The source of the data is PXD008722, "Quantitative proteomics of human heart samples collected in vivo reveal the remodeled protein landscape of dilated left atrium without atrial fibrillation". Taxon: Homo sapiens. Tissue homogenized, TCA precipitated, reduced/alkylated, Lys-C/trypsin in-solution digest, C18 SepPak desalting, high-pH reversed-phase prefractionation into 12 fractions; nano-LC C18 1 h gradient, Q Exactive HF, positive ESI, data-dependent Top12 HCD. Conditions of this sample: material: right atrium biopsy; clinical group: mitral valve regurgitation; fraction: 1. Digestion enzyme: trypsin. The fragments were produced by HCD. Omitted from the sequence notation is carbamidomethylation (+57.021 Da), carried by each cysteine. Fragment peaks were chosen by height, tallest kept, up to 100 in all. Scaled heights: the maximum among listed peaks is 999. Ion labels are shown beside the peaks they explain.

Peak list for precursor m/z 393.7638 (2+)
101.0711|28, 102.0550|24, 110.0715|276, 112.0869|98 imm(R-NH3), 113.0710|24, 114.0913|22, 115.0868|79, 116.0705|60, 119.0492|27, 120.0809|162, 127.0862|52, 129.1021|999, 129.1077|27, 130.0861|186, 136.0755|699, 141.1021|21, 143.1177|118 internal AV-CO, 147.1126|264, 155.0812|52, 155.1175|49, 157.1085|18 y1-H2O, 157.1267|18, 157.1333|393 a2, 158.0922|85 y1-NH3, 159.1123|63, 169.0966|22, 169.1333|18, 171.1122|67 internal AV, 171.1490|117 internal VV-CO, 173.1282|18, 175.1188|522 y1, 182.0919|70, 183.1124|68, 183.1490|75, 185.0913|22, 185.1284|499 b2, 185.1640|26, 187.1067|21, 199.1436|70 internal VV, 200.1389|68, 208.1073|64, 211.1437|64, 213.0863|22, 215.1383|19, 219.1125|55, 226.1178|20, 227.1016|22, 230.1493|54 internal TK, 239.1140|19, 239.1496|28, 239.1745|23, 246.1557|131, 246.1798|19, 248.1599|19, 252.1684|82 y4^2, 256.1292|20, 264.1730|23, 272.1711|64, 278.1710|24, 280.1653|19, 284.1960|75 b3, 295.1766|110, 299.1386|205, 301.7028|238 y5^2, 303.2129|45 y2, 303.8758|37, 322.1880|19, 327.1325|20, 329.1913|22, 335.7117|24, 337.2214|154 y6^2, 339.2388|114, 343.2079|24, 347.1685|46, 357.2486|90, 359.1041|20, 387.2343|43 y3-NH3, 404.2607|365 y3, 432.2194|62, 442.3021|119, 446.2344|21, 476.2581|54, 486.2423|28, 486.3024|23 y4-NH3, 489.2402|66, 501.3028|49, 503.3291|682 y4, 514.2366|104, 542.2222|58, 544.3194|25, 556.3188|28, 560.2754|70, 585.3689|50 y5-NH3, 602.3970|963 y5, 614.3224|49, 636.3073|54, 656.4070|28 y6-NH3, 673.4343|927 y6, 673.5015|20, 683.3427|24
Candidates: {"IAVVTKR": "99%"}
Modified residues: none | Elemental formula: C35H67N11O9 | Theoretical neutral mass: 785.5123 Da | Mass error: +0.9 ppm | Cleavages seen: 6 of 6 | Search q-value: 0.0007 | Organism: Homo sapiens | Observed mass: 785.513 Da | Stretches of unproven order: none